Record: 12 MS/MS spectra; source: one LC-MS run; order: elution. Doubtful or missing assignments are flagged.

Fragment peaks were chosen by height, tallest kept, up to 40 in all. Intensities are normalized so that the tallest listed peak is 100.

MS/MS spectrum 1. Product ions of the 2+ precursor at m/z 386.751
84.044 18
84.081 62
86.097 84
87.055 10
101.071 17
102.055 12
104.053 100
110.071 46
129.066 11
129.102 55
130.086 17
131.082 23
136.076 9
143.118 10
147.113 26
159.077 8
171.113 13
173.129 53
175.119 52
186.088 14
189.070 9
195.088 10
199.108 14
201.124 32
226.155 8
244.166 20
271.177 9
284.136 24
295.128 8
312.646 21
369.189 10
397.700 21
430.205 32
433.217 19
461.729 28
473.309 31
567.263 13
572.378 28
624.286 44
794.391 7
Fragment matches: 84.081 [imm(K-NH3)] | 129.102 [y1-H2O] | 130.086 [y1-NH3] | 147.113 [y1] | 173.129 [a2] | 201.124 [b2] | 473.309 [y4] | 572.378 [y5]
Possible sequences:
  TVVPTKK - 80%
  VTVKTPK - 10%
Another sequence also explains some of the peaks.

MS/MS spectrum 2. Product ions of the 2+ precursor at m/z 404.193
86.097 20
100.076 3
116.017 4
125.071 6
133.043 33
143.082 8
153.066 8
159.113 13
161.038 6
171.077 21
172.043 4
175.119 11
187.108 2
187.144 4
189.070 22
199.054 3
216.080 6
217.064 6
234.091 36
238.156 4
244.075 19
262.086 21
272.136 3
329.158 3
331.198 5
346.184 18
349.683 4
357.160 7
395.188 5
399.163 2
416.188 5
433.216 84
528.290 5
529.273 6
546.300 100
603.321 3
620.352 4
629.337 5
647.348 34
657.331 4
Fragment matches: 86.097 [imm(L/I)] | 133.043 [a1] | 175.119 [y1] | 234.091 [a2] | 244.075 [b2-H2O] | 262.086 [b2] | 272.136 [y2-NH3] | 329.158 [y3-NH3] | 346.184 [y3] | 357.160 [b3-H2O] | 395.188 [precursor-H2O 2+] | 416.188 [y4-NH3] | 433.216 [y4] | 528.290 [y5-H2O] | 529.273 [y5-NH3] | 546.300 [y5] | 629.337 [y6-H2O] | 647.348 [y6]
Possible sequences:
  C(+57.02)TLSGNR - 99%
Molecular formula: C30H54N12O12S
Theoretical neutral mass: 806.3705 Da
Source protein: Mitochondrial antiviral-signaling protein (MAVS, Q7Z434)
Organism: Homo sapiens
Residues whose order the peaks leave open: G5-N6

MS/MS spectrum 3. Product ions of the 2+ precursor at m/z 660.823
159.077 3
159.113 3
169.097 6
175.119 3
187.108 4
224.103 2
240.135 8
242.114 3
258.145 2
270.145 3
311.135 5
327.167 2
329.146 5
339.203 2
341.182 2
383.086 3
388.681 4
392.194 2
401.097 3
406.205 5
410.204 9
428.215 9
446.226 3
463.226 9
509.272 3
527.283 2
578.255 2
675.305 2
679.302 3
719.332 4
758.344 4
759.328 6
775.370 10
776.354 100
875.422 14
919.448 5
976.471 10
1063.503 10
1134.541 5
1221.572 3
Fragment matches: 159.077 [int SA] | 159.113 [a2] | 169.097 [b2-H2O] | 175.119 [y1] | 187.108 [b2] | 240.135 [b3-H2O] | 258.145 [b3] | 327.167 [b4-H2O] | 388.681 [y7 2+] | 406.205 [y4] | 428.215 [b5-H2O] | 446.226 [b5] | 527.283 [b6-H2O] | 578.255 [y5] | 679.302 [y6] | 758.344 [y7-H2O] | 759.328 [y7-NH3] | 776.354 [y7] | 875.422 [y8] | 976.471 [y9] | 1063.503 [y10] | 1134.541 [y11] | 1221.572 [y12]
Possible sequences:
  VSASTVPTD(+57.02)GSSR - 50%

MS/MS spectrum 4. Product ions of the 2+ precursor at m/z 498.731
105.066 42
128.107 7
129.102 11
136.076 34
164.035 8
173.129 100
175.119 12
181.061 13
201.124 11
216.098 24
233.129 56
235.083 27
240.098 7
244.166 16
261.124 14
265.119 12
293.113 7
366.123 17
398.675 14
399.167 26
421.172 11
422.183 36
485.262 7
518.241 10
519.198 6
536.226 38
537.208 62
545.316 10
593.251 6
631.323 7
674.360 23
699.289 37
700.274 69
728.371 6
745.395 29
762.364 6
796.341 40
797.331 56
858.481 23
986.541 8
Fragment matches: 136.076 [imm(Y)] | 173.129 [a2] | 175.119 [y1] | 201.124 [b2] | 398.675 [y6 2+] | 422.183 [y3] | 519.198 [y4-NH3] | 536.226 [y4] | 699.289 [y5] | 796.341 [y6]
Possible sequences:
  SIPYNSC(+57.02)R - 99%
Molecular formula: C41H65N13O14S
Theoretical neutral mass: 995.4495 Da
Source protein: Mitochondrial antiviral-signaling protein (MAVS, Q7Z434)
Organism: Homo sapiens
Residues whose order the peaks leave open: S1-I2, S6-C7

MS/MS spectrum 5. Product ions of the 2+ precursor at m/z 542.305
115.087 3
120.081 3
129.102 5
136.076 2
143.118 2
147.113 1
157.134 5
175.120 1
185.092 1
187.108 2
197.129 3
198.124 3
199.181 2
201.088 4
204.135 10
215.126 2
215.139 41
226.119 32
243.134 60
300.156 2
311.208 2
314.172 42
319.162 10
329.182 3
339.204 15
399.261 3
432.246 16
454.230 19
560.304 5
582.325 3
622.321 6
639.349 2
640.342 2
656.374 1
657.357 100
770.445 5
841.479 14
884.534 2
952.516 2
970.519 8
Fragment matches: 129.102 [y1-H2O] | 147.113 [y1] | 198.124 [int PQ-CO] | 201.088 [int EA] | 215.139 [a2] | 226.119 [int PQ] | 243.134 [b2] | 314.172 [b3] | 319.162 [y2] | 329.182 [y5 2+] | 339.204 [int IPQ] | 432.246 [y3] | 560.304 [y4] | 639.349 [y5-H2O] | 657.357 [y5] | 770.445 [y6] | 841.479 [y7] | 952.516 [y8-H2O] | 970.519 [y8]
Possible sequences:
  IEAIPQID(+57.02)K - 55%
  IEAIPQIDK(+57.02) - 20%
The fragments leave the site open.

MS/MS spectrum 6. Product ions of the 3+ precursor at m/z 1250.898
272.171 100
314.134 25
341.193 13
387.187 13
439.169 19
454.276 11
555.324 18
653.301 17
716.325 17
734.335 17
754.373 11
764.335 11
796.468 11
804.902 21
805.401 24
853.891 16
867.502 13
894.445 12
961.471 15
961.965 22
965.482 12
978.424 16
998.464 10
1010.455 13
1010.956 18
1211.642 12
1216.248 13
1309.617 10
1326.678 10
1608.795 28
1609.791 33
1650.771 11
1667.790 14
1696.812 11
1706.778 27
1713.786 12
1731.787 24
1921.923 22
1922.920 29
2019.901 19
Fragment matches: 272.171 [y2] | 314.134 [int EPS] | 341.193 [y3-H3PO4] | 387.187 [b3] | 439.169 [y3] | 454.276 [y4-H3PO4] | 555.324 [y5-H3PO4] | 653.301 [y5] | 716.325 [b12 2+] | 734.335 [b6] | 764.335 [y6-NH3] | 796.468 [y7-H3PO4] | 804.902 [y15-H3PO4 2+] | 805.401 [y15-H3PO4 2+ iso1] | 853.891 [y15 2+] | 867.502 [y8-H3PO4] | 894.445 [y7] | 961.471 [y18-H3PO4 2+] | 961.965 [y18-H3PO4 2+ iso1] | 965.482 [y8] | 978.424 [b8] | 1010.455 [y18 2+] | 1010.956 [y18 2+ iso1] | 1211.642 [y11-H3PO4] | 1309.617 [y11] | 1608.795 [y15-H3PO4] | 1609.791 [y15-H3PO4 iso1] | 1667.790 [b15-CH4SO] | 1706.778 [y15] | 1713.786 [b15-H2O] | 1731.787 [b15] | 1921.923 [y18-H3PO4] | 1922.920 [y18-H3PO4 iso1] | 2019.901 [y18]
Possible sequences:
  EKEPSYPM(+15.99)PVQETQAPESPGENSEQALQTLS(+79.97)PR - 85%
Molecular formula: C155H245N42O62PS
Theoretical neutral mass: 3749.6768 Da
Source protein: Mitochondrial antiviral-signaling protein (MAVS, Q7Z434)
Organism: Homo sapiens
Residues whose order the peaks leave open: E1-E3, P4-Y6, P7-M8, P9-E12, T13-A15, P16-S18, P19-N22, S23-Q25, L27-Q28, T29-L30, P32-R33

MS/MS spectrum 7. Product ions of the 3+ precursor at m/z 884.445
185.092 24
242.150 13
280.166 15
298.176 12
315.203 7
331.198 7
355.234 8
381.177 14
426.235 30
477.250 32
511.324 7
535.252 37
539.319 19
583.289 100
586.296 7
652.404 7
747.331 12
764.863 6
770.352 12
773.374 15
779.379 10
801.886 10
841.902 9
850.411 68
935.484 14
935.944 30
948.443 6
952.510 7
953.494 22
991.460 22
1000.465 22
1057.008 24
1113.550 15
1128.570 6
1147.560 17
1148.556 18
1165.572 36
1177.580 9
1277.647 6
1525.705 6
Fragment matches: 185.092 [b2] | 242.150 [int IQ] | 280.166 [b3-H2O] | 298.176 [b3] | 355.234 [int IQL] | 381.177 [int PPAD] | 426.235 [b4] | 477.250 [y9 2+] | 511.324 [a5] | 535.252 [int PGPPAD] | 539.319 [b5] | 583.289 [y11 2+] | 586.296 [y5] | 652.404 [b6] | 764.863 [y15-NH3 2+] | 773.374 [y15 2+] | 801.886 [y16 2+] | 841.902 [y17-NH3 2+] | 850.411 [y17 2+] | 935.484 [b9-NH3] | 935.944 [y19 2+] | 952.510 [b9] | 953.494 [y9] | 991.460 [y20-H2O 2+] | 1000.465 [y20 2+] | 1057.008 [y21 2+] | 1113.550 [y22 2+] | 1147.560 [y11-H2O] | 1148.556 [y11-NH3] | 1165.572 [y11] | 1177.580 [y23 2+] | 1277.647 [y25 2+]
Possible sequences:
  PSIQLLEGNPGPPADPDGGPRPQADR - 99%
Molecular formula: C113H179N35O39
Theoretical neutral mass: 2650.3099 Da
Source protein: Mitochondrial antiviral-signaling protein (MAVS, Q7Z434)
Organism: Homo sapiens
Residues whose order the peaks leave open: G8-N9, P12-D15, P16-D17, G18-R21, P22-R26

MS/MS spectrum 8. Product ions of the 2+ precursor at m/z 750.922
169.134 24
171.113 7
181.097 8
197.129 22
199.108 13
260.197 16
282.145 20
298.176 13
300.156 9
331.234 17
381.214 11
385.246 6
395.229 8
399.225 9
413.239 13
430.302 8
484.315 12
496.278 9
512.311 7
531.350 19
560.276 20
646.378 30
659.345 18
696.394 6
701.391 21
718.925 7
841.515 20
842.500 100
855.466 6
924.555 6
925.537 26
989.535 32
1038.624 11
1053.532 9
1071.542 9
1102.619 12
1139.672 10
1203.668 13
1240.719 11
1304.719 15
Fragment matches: 169.134 [a2] | 171.113 [int VA] | 181.097 [int PT-H2O] | 197.129 [b2] | 199.108 [int PT] | 260.197 [y2] | 282.145 [int PTT-H2O] | 298.176 [b3] | 300.156 [int PTT] | 331.234 [y3] | 381.214 [b4-H2O] | 385.246 [int TVAL] | 399.225 [b4] | 413.239 [y8-NH3 2+] | 430.302 [y4] | 484.315 [a5] | 512.311 [b5] | 531.350 [y5] | 560.276 [int PTTLM(+15.99)] | 646.378 [y6] | 659.345 [b6] | 701.391 [y13 2+] | 718.925 [precursor-CH4SO 2+] | 842.500 [y8] | 855.466 [b8] | 925.537 [y9-CH4SO] | 989.535 [y9] | 1038.624 [y10-CH4SO] | 1053.532 [b10-H2O] | 1071.542 [b10] | 1102.619 [y10] | 1139.672 [y11-CH4SO] | 1203.668 [y11] | 1240.719 [y12-CH4SO] | 1304.719 [y12]
Possible sequences:
  VPTTLM(+15.99)PVN(+0.98)TVALK - 99%
Molecular formula: C67H117N15O21S
Theoretical neutral mass: 1499.8269 Da
Source protein: Mitochondrial antiviral-signaling protein (MAVS, Q7Z434)
Organism: Homo sapiens
Residues whose order the peaks leave open: P7-V8, L13-K14

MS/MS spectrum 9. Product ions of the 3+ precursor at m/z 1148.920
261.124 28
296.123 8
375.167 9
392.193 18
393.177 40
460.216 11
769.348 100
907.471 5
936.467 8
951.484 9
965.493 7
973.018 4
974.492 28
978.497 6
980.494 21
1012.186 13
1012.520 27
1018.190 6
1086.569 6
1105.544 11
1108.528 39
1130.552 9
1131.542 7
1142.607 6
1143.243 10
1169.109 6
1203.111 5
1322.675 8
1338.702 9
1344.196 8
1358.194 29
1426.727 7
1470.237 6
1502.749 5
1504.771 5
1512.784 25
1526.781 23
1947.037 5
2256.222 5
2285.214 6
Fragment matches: 261.124 [int PY] | 296.123 [y2] | 375.167 [y3-H2O] | 392.193 [y7-H2O 2+] | 393.177 [y3] | 460.216 [b4] | 769.348 [b7] | 978.497 [b18 2+] | 1108.528 [b10] | 1143.243 [precursor-NH3 3+] | 1169.109 [y23 2+] | 1203.111 [b23 2+] | 1322.675 [b26 2+] | 1338.702 [y26 2+] | 1358.194 [b27 2+] | 1426.727 [b28 2+] | 1470.237 [b29 2+] | 1502.749 [b14] | 1526.781 [b30 2+]
Possible sequences:
  TSDRPPDPLEPPSLPAERPGPPTPAAAHSIPYN - 90%
Molecular formula: C153H234N42O49
Theoretical neutral mass: 3443.7110 Da
Source protein: Mitochondrial antiviral-signaling protein (MAVS, Q7Z434)
Organism: Homo sapiens
Residues whose order the peaks leave open: T1-R4, P5-D7, P8-E10, P11-L14, P15-R18, P19-T23, P24-A26, Y32-N33

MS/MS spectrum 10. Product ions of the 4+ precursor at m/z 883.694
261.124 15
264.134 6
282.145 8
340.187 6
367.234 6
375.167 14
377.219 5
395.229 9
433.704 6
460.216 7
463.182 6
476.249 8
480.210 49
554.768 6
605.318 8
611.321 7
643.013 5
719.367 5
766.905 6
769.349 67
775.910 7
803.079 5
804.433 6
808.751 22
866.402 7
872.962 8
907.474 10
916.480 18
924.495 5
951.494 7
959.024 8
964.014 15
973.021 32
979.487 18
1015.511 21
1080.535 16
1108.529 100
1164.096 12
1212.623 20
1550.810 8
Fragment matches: 261.124 [int PY] | 264.134 [int PPS-H2O] | 282.145 [int PPS] | 340.187 [int PLE] | 375.167 [int PYN] | 395.229 [int PPSL] | 433.704 [b8 2+] | 460.216 [b4] | 463.182 [y4-NH3] | 480.210 [y4] | 554.768 [b10 2+] | 769.349 [b7] | 808.751 [y24 3+] | 866.402 [b8] | 951.494 [b28 3+] | 979.487 [b9] | 1015.511 [y20 2+] | 1080.535 [a10] | 1108.529 [b10] | 1164.096 [y23 2+] | 1212.623 [y24 2+]
Possible sequences:
  TSDRPPDPLEPPSLPAERPGPPTPAAAHSIPYNS - 90%
Molecular formula: C156H239N43O51
Theoretical neutral mass: 3530.7430 Da
Source protein: Mitochondrial antiviral-signaling protein (MAVS, Q7Z434)
Organism: Homo sapiens
Residues whose order the peaks leave open: T1-R4, P5-D7, P12-L14, P15-H28, S29-I30, P31-S34

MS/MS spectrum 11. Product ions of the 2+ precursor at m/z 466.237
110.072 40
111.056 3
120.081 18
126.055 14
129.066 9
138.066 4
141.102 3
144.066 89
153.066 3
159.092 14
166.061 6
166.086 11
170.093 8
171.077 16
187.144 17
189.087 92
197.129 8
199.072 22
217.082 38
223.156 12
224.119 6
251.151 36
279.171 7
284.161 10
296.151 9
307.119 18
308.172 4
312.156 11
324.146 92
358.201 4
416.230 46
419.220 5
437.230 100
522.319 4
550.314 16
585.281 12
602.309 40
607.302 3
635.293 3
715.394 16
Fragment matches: 110.072 [imm(H)] | 120.081 [imm(F)] | 159.092 [imm(W)] | 166.086 [y1] | 189.087 [a2] | 199.072 [b2-H2O] | 217.082 [b2] | 223.156 [int HL-CO] | 251.151 [int HL] | 279.171 [y2] | 296.151 [int WH-CO] | 312.156 [b3-H2O] | 324.146 [int WH] | 358.201 [y5 2+] | 416.230 [y3] | 437.230 [int LWH] | 550.314 [int LWHL] | 602.309 [y4] | 635.293 [b5-H2O] | 715.394 [y5]
Possible sequences:
  DTLWHLF - 99%
Molecular formula: C46H62N10O11
Theoretical neutral mass: 930.4600 Da
Source protein: Mitochondrial antiviral-signaling protein (MAVS, Q7Z434)
Organism: Homo sapiens
Residues whose order the peaks leave open: D1-T2

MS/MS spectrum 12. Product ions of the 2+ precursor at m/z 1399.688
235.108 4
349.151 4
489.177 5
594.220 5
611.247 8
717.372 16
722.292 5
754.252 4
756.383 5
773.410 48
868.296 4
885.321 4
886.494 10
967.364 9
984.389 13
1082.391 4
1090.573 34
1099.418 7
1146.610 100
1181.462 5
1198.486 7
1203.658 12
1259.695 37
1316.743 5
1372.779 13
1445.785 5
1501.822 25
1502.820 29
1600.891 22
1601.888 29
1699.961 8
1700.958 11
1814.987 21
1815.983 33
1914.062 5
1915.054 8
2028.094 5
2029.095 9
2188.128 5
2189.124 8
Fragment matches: 349.151 [b3] | 489.177 [int C(+57.02)NVD] | 717.372 [y6] | 1090.573 [y9] | 1203.658 [y10] | 1316.743 [y11] | 1502.820 [y12] | 1601.888 [y13] | 1700.958 [y14] | 1815.983 [y15] | 1915.054 [y16] | 2029.095 [y17] | 2189.124 [y18]
Possible sequences:
  NFSNFC(+57.02)NVDVVE(+57.02)ILPYLPC(+57.02)LTAR - 75%

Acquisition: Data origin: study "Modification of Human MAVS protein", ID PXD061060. Species sampled: Homo sapiens. Conditions of this sample: strain: HEK293; material: immunoprecipitated MAVS protein gel band; genotype: MAVS overexpression (plasmid transfection); time: 24 h after transfection; extract: MAVS immunoprecipitation, in-gel trypsin digest. Digest: trypsin. Measured on Orbitrap Exploris 480 (HCD).